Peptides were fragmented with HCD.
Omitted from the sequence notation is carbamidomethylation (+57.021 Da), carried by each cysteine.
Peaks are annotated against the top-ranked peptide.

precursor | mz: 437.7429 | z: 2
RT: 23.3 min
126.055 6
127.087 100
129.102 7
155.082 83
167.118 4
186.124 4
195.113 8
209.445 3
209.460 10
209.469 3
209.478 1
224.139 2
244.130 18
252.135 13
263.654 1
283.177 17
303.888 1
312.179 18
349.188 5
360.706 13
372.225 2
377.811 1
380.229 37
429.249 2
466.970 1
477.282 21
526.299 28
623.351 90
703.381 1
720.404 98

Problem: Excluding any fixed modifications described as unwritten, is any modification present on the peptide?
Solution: No, there is none to report.

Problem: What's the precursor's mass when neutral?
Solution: From (m/z − 1.00728) × 2 we get 873.471 Da.

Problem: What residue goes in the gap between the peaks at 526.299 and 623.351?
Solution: The two peaks differ by 97.052; this matches proline (P), residue mass 97.053.

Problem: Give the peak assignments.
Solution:
- a2, 127.087
- y1-18, 129.102
- b2, 155.082
- int(PP-28), 167.118
- int(PP), 195.113
- a3, 224.139
- b3, 252.135
- y5^2+, 263.654
- y6^2+, 312.179
- b4, 349.188
- y7^2+, 360.706
- y3, 372.225
- y4, 429.249
- y5, 526.299
- y6, 623.351
- y7-17, 703.381
- y7, 720.404

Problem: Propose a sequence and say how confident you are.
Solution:
- GPPPPGQPK | secure

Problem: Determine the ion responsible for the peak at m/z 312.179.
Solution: That's y6^2+ at m/z 312.179, in other words the last 6 residues (PPGQPK), charge 2+.

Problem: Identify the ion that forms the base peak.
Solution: It is a2 at m/z 127.087: the first 2 residues (GP), charge 1+, minus CO.

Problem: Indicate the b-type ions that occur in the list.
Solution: b2, b3 and b4.

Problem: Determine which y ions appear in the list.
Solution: y3, y4, y5, y6 and y7.